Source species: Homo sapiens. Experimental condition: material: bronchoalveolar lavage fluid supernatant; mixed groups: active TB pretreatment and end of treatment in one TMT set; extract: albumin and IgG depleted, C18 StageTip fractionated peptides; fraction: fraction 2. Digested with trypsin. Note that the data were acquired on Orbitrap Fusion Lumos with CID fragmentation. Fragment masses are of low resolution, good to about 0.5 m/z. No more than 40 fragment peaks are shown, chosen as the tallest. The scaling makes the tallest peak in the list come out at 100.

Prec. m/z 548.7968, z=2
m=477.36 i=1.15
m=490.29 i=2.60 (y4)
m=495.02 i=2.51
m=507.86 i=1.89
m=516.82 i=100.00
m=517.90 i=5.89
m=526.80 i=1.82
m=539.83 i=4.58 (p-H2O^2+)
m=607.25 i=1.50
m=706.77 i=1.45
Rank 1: [TMT6plex]-TM[Oxidation]ELTTR - possible